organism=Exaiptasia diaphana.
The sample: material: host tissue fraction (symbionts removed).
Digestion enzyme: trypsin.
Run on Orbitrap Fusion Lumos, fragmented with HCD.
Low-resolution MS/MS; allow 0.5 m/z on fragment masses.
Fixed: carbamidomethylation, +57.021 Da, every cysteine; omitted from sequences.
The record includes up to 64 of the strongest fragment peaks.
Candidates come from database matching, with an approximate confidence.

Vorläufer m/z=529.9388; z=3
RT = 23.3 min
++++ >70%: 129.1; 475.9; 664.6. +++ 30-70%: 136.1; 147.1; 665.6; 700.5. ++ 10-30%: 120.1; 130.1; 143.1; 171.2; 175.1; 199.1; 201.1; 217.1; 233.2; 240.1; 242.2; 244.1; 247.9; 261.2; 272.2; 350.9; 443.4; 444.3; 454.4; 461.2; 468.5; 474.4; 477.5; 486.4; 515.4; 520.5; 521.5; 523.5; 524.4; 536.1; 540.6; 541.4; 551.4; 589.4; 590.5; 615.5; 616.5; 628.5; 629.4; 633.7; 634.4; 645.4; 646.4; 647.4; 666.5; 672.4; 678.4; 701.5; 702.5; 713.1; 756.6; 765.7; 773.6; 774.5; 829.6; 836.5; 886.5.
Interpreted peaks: 664.6 -> y12++, 475.9 -> y13+++, 136.1 -> imm(Y), 700.5 -> y6, 233.2 -> a2, 175.1 -> y1, 713.1 -> y13++, 701.5 -> y6 iso1, 551.4 -> y10++, 261.2 -> b2, 474.4 -> y4
Candidate peptides:
1. YPPEEGSKPESVIR: high
Formula: C70H110N18O24 | Cleavages seen: 6 of 13 | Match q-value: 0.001 | Taxon: Exaiptasia diaphana | Precursor neutral mass: 1586.795 Da